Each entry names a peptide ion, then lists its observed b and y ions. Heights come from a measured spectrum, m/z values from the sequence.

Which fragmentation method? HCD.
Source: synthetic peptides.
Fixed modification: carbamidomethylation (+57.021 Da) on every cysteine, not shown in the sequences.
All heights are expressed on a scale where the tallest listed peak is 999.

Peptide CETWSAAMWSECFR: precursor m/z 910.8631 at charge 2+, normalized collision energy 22
1244.519 999 [y10]
884.372 948 [y6]
698.293 870 [y5]
1086.450 742 [y8]
1015.412 644 [y7]
1157.487 579 [y9]
391.128 557 [b3]
290.081 463 [b2]
806.314 267 [b7]
937.354 202 [b8]
482.218 190 [y3]
611.261 183 [y4]
1430.598 179 [y11]
735.277 160 [b6]
577.208 137 [b4]
664.240 92 [b5]
1531.646 89 [y12]
175.119 89 [y1]
1123.434 73 [b9]
322.187 58 [y2]

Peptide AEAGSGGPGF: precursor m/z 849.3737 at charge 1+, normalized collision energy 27
320.160 999 [y3]
377.182 430 [y4]
649.294 291 [y8]
434.203 270 [y5]
530.221 259 [b7]
578.257 183 [y7]
521.235 148 [y6]
684.295 79 [b9]
473.199 58 [b6]
201.087 32 [b2]
627.273 26 [b8]
329.146 26 [b4]
272.124 25 [b3]
223.108 18 [y2]
778.337 14 [y9]
166.086 5 [y1]

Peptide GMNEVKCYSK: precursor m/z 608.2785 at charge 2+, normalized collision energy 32
514.247 999 [y8++]
685.334 965 [y5]
557.239 759 [y4]
784.402 728 [y6]
1027.488 728 [y8]
147.113 589 [y1]
234.145 505 [y2]
913.445 395 [y7]
189.069 379 [b2]
432.155 367 [b4]
303.112 296 [b3]
579.768 246 [y9++]
397.208 229 [y3]
819.349 156 [b7]
531.223 143 [b5]
1069.444 130 [b9]
982.412 104 [b8]
457.226 74 [y7++]
392.705 51 [y6++]

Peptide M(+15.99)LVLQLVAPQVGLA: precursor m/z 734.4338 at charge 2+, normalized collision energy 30
884.527 999 [b8]
584.340 825 [y6]
360.195 661 [b3]
813.490 616 [b7]
714.422 520 [b6]
655.377 475 [y7]
203.139 258 [y2]
261.127 253 [b2]
601.338 247 [b5]
473.279 228 [b4]
359.229 171 [y4]
1109.639 168 [b10]
1265.729 119 [b12]
260.160 98 [y3]
487.287 43 [y5]

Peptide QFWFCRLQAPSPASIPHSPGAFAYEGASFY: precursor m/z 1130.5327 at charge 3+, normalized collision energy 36
329.150 999 [y2]
1237.594 628 [b9]
182.081 539 [y1]
276.134 490 [b2]
1166.556 384 [b8]
462.214 281 [b3]
1038.498 253 [b7]
1012.502 251 [b17++]
925.414 186 [b6]
1168.573 186 [b21++]
1789.884 174 [b15]
1676.800 134 [b14]

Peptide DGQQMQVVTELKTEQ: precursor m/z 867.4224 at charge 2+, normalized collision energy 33
147.076 999 [y1]
505.262 928 [y4]
301.114 701 [b3]
429.173 694 [b4]
618.346 562 [y5]
848.436 494 [y7]
947.504 464 [y8]
560.213 404 [b5]
173.056 264 [b2]
747.388 243 [y6]
1046.573 207 [y9]
787.340 207 [b7]
377.167 184 [y3]
688.272 166 [b6]
1174.631 138 [y10]
886.409 104 [b8]
1305.672 71 [y11]
794.388 53 [b14++]
653.340 52 [y11++]
276.119 50 [y2]

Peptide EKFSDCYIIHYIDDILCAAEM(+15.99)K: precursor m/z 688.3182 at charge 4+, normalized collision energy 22
956.943 999 [b15++]
725.296 928 [y6]
900.401 537 [b14++]
565.265 511 [y5]
363.151 496 [y6++]
419.694 397 [y7++]
1013.485 337 [b16++]
494.228 291 [y4]
838.380 157 [y7]
675.992 118 [b16+++]
423.191 90 [y3]
600.603 62 [b14+++]
729.336 62 [b17+++]
729.336 62 [y12++]
283.136 57 [y5++]
294.148 48 [y2]
638.298 39 [b15+++]
1093.500 36 [b17++]
147.113 30 [y1]
785.374 22 [b12++]
753.015 19 [b18+++]
753.676 17 [y18+++]
842.887 15 [b13++]
607.272 14 [b5]
476.236 13 [y8++]
728.832 13 [b11++]
1130.010 8 [y18++]
776.694 7 [b19+++]
1129.019 6 [b18++]
465.687 6 [b7++]
522.229 5 [b8++]
647.300 5 [b10++]
247.618 4 [y4++]
258.145 4 [b2]

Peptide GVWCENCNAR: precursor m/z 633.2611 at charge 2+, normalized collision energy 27
555.216 999 [y8++]
923.346 958 [y7]
763.315 644 [y6]
634.273 370 [y5]
1109.425 281 [y8]
520.230 144 [y4]
360.199 143 [y3]
343.176 125 [b3]
462.177 109 [y7++]
157.097 77 [b2]
175.119 63 [y1]
503.207 58 [b4]
246.156 53 [y2]
906.323 52 [b7]
746.293 39 [b6]
632.250 22 [b5]
604.750 12 [y9++]
1091.403 12 [b9]

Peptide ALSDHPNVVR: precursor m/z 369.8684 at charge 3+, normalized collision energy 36
584.352 999 [y5]
175.119 235 [y1]
487.299 128 [y4]
361.209 52 [y6++]
721.410 51 [y6]
373.256 50 [y3]
274.187 44 [y2]
292.679 44 [y5++]
185.128 42 [b2]
462.238 22 [y8++]
923.469 6 [y8]
418.722 5 [y7++]
836.437 4 [y7]

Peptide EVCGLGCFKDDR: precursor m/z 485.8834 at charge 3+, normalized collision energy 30
534.251 999 [y9++]
449.198 801 [y7++]
614.266 783 [y10++]
290.146 536 [y2]
897.388 377 [y7]
505.740 317 [y8++]
680.336 275 [y5]
175.119 259 [y1]
533.268 159 [y4]
405.173 146 [y3]
420.687 128 [y6++]
840.367 100 [y6]
229.118 69 [b2]
1010.472 48 [y8]
340.672 35 [y5++]

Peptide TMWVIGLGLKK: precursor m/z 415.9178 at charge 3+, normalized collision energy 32
728.503 999 [y7]
615.419 856 [y6]
275.208 347 [y2]
147.113 280 [y1]
827.571 236 [y8]
445.313 235 [y4]
233.095 203 [b2]
419.175 157 [b3]
388.292 96 [y3]
558.397 91 [y5]
507.329 89 [y9++]

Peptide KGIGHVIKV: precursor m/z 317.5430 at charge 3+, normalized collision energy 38
246.181 999 [y2]
118.086 549 [y1]
493.288 479 [b5]
359.265 249 [y3]
356.229 243 [b4]
592.357 125 [b6]
247.148 84 [b5++]
458.334 80 [y4]
299.208 56 [b3]
186.124 41 [b2]
326.711 38 [y6++]
652.414 35 [y6]
298.200 35 [y5++]

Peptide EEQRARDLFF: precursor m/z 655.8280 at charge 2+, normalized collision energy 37
443.212 999 [b7++]
166.086 462 [y1]
526.785 424 [y8++]
313.155 311 [y2]
573.289 281 [b9++]
591.307 238 [y9++]
768.404 177 [y6]
499.754 126 [b8++]
543.252 125 [b4]
385.699 120 [b6++]
259.092 55 [b2]